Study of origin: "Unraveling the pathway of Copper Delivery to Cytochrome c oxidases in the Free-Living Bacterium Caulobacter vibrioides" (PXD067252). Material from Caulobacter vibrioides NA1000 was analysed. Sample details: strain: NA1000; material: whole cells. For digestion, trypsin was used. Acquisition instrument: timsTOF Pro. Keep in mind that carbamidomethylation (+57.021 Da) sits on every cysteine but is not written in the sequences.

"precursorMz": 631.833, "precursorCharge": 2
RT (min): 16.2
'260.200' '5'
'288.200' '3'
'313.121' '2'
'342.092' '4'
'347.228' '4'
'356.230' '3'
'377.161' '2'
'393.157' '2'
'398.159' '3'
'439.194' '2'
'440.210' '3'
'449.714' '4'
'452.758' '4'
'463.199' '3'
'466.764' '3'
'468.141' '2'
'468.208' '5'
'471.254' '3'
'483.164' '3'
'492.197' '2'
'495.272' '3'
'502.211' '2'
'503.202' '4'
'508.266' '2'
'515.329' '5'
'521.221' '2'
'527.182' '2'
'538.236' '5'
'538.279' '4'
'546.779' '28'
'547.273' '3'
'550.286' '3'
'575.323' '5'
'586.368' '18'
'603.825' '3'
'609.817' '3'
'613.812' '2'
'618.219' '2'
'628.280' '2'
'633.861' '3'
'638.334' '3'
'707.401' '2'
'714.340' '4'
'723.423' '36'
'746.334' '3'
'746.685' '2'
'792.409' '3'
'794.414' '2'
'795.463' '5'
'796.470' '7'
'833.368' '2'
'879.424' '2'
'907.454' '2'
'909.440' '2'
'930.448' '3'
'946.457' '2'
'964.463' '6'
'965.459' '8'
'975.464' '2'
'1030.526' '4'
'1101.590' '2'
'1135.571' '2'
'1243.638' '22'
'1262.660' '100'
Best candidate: GLKGDNETTSLK (near certain)
Elemental formula: C52H91N15O21 | Calculated monoisotopic mass: 1261.6514 Da | Share of listed intensity explained: 42% | Bond coverage: 7 of 11 | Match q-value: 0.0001 | Protein match: ATP-dependent helicase, dinG family (CCNA_02118, A0A0H3C881) | Protein's organism: Caulobacter vibrioides
What each peak is: 260.200 is y2, 347.228 is y3, 356.230 is b4, 449.714 is b9-18^2+, 471.254 is b5, 546.779 is y10^2+, 714.340 is b7, 792.409 is y7, 907.454 is y8, 946.457 is y9-18, 964.463 is y9, 1262.660 is precursor